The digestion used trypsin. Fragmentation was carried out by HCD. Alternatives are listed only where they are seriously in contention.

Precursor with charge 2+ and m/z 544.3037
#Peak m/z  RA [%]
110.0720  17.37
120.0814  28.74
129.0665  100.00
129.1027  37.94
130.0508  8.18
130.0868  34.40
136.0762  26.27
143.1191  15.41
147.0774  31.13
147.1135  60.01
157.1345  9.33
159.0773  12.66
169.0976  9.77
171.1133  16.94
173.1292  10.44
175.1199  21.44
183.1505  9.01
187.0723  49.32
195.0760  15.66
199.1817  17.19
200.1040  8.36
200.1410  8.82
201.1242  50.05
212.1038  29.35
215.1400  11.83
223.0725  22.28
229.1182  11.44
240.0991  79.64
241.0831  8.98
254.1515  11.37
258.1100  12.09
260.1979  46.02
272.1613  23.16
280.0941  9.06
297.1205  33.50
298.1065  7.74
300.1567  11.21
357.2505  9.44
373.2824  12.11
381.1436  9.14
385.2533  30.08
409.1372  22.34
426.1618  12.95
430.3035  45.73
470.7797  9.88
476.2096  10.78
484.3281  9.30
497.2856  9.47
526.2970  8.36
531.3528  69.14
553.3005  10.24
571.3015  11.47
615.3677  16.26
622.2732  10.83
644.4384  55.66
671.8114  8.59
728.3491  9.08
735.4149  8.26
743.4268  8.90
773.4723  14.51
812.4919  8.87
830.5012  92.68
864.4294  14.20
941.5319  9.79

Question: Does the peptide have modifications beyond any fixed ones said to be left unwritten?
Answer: No modifications to list.

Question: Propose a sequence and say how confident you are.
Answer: EQGELTGLLK [near certain]

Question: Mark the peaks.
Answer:
129.1027,y1-H2O
130.0868,y1-NH3
143.1191,internal GL-CO
147.1135,y1
159.0773,internal TG
171.1133,internal GL
187.0723,internal GE
215.1400,internal LT
240.0991,b2-H2O
241.0831,b2-NH3
254.1515,internal LTG-H2O
258.1100,b2
260.1979,y2
272.1613,internal LTG
297.1205,b3-H2O
298.1065,b3-NH3
300.1567,internal GEL
373.2824,y3
426.1618,b4-H2O
430.3035,y4
470.7797,y9-H2O^2+
531.3528,y5
644.4384,y6
773.4723,y7
812.4919,y8-H2O
830.5012,y8
941.5319,y9-NH3

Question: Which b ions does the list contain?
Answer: b2.

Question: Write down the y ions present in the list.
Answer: y1, y2, y3, y4, y5, y6, y7 and y8.

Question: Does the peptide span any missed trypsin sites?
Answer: No.